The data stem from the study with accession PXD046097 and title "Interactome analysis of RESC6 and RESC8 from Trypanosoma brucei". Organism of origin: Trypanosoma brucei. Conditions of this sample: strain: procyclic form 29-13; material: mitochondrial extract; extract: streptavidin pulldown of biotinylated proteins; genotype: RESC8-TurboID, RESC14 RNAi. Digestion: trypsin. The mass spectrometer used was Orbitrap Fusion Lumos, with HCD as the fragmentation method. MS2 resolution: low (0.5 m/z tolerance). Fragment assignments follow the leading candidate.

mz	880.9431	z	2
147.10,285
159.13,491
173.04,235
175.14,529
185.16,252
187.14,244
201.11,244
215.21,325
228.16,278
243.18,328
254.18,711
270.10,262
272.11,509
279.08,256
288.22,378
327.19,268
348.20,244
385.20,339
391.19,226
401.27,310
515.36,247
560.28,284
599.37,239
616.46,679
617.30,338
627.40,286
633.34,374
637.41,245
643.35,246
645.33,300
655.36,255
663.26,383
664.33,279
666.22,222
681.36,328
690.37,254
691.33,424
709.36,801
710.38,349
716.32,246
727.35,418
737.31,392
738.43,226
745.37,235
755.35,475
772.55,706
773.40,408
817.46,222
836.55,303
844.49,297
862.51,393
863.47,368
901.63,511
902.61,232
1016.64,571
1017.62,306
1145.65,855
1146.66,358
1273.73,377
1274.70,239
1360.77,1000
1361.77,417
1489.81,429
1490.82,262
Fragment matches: b2 (159.13), y1 (175.14), b3-H2O (254.18), b3 (272.11), y2 (288.22), b4 (401.27), y4 (515.36), b6-NH3 (599.37), y5 (616.46), y5 isotope (617.30), y11(2+) (637.41), b7-H2O (727.35), b7 (745.37), y7 (772.55), y7 isotope (773.40), y8 (901.63), y8 isotope (902.61), y9 (1016.64), y9 isotope (1017.62), y10 (1145.65), y10 isotope (1146.66), y11 (1273.73), y11 isotope (1274.70), y12 (1360.77), y12 isotope (1361.77), y13 (1489.81), y13 isotope (1490.82)
Match: GTIESQEDEGVTNLLR
Assignment confidence: 0.99
Mods: none | Chemical formula: C72H121N21O30 | Calculated monoisotopic mass: 1759.8588 Da | Backbone bonds with an ion: 12 of 15 | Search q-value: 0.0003 | Protein: Uncharacterized protein (Tb07.5F10.50, Q57UR7) | Taxon: Trypanosoma brucei | Neutral mass: 1759.872 Da